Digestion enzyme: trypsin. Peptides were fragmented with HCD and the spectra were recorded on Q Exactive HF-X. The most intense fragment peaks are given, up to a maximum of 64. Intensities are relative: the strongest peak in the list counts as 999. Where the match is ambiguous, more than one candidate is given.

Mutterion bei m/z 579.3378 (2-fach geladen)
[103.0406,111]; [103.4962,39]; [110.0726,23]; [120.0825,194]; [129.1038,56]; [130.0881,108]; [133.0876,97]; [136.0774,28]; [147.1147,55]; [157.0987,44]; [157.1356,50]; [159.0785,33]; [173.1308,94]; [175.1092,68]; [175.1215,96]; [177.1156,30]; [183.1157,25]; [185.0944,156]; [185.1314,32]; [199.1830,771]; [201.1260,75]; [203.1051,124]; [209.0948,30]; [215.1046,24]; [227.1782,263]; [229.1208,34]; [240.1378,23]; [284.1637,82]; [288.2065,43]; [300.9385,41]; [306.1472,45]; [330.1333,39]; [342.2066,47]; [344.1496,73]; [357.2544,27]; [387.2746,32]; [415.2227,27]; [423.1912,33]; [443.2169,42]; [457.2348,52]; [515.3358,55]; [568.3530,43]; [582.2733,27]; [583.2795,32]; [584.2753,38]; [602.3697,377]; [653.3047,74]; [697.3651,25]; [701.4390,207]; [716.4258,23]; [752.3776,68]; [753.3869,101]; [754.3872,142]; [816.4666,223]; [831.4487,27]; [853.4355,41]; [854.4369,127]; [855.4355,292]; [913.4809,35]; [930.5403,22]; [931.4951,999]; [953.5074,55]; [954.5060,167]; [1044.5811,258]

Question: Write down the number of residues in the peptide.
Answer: Its length is 10 residues.

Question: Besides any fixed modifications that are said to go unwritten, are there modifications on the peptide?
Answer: The answer is no.

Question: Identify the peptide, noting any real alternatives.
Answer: ILDDVSQVLR
Match probability: 99%

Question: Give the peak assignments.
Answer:
ion	m/z
y1	175.1215
a2	199.1830
LD-CO internal	201.1260
DV internal	215.1046
b2	227.1782
LD internal	229.1208
y2	288.2065
DDV internal	330.1333
b3	342.2066
LDD internal	344.1496
y3	387.2746
LDDV internal	443.2169
b4	457.2348
y4	515.3358
y5	602.3697
y6	701.4390
b7-H2O	753.3869
y7	816.4666
b8-NH3	853.4355
y8-H2O	913.4809
y8	931.4951
y9	1044.5811

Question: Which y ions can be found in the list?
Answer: y1, y2, y3, y4, y5, y6, y7, y8 and y9.